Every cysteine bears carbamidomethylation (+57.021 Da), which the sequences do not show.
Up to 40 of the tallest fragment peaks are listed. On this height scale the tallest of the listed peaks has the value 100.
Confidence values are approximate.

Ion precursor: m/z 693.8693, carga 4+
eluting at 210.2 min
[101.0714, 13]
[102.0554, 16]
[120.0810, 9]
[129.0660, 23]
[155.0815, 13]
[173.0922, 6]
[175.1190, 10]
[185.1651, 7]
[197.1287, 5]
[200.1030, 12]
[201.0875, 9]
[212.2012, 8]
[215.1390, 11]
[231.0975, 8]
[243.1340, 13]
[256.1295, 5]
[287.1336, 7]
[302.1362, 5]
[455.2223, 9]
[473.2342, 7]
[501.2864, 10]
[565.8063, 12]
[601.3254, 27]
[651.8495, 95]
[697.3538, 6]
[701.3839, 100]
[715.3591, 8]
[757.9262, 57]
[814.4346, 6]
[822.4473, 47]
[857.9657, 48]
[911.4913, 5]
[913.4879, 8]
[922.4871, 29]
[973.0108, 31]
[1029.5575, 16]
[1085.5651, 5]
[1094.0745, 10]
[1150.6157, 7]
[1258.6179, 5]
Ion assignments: 101.0714: a2 | 102.0554: imm E | 129.0660: b2 | 155.0815: int(TA-H2O) | 173.0922: int(TA) | 175.1190: y1 | 197.1287: int(LT-H2O) | 200.1030: b3 | 201.0875: int(EA) | 215.1390: int(LT) | 231.0975: int(TE) | 243.1340: int(LE) | 287.1336: b4 | 302.1362: int(TEA) | 455.2223: b6-H2O | 473.2342: b6 | 501.2864: y8^2 | 565.8063: y9^2 | 601.3254: y10^2 | 651.8495: y11^2 | 697.3538: b8-H2O | 701.3839: y12^2 | 715.3591: b8 | 757.9262: y13^2 | 814.4346: y6-NH3 | 822.4473: y14^2 | 857.9657: y15^2 | 911.4913: b10-H2O | 922.4871: y16^2 | 973.0108: y17^2 | 1029.5575: y18^2 | 1085.5651: y19-NH3^2 | 1094.0745: y19^2 | 1150.6157: y20^2 | 1258.6179: b13
Possible identities:
- GAASSVLELTEAELVTAEAVRSVWQR - near certain
Modified residues: none | Elemental formula: C120H198N34O41 | Calculated mass: 2771.4454 Da | Share of listed intensity explained: 95% | Observed mass: 2771.448 Da

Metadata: The material is from Homo sapiens. Sample conditions: method: Q Exactive, LC-MS/MS. For digestion, trypsin was used. Fragmentation by HCD.